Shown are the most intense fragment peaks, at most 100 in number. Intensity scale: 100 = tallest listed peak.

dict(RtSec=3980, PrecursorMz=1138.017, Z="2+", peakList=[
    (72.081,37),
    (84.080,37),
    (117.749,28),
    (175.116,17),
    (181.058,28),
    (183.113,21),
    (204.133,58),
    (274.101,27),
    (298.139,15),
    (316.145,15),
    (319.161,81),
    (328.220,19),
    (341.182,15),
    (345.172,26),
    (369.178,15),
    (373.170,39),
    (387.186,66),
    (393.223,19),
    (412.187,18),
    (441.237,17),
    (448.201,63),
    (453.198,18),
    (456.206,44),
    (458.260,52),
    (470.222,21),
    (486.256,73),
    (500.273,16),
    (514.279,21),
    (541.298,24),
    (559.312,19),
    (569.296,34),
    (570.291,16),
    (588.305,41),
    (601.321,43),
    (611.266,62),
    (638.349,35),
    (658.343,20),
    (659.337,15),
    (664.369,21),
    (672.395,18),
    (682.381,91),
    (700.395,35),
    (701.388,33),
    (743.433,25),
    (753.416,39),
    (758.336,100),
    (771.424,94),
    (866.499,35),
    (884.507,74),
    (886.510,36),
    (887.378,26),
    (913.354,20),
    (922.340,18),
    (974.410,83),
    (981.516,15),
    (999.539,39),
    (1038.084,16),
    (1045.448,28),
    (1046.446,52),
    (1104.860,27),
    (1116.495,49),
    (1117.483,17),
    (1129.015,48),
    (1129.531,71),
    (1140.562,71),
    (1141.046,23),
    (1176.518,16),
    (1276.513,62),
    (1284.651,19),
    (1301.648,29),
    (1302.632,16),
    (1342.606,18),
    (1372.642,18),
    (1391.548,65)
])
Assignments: y6 = 758.336; b8 = 771.424; b7-H2O = 682.381; y8 = 974.410; y3 = 319.161; b9 = 884.507; b5 = 486.256; b4 = 387.186; y12 = 1391.548; y4 = 448.201; y5 = 611.266; y11 = 1276.513; y2 = 204.133; a5 = 458.260; y10 = 1116.495; p-H2O 2+ = 1129.015; b10 = 999.539; b8-H2O = 753.416; internal GTDV = 373.170; imm. V = 72.081; imm. K-NH3 = 84.080; b7 = 700.395; b9-H2O = 866.499; b6-H2O = 569.296; b13 = 1301.648; y9 = 1045.448; internal GTD = 274.101; y7 = 887.378; a8 = 743.433; a7 = 672.395; b4-H2O = 369.178; b10-H2O = 981.516
Candidate sequences:
* LGTDVTLALDC[+57.0215]AASEFYEDGK, 99%
Mods: carbamidomethylation on C11; Formula: C98H151N23O37S; Calculated monoisotopic mass: 2274.0362 Da; Cleavages seen: 15 of 20; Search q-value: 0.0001; Source protein: Enolase (eno, A0A7L9GMD1); Organism: Pseudomonas taiwanensis; Observed mass: 2274.019 Da

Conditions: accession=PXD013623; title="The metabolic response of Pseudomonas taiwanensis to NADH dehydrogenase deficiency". Sampled organism(s): Pseudomonas taiwanensis. Experimental condition: strain: VLB120; material: cells. The protease used was trypsin. Spectra from 6550 iFunnel Q-TOF LC/MS.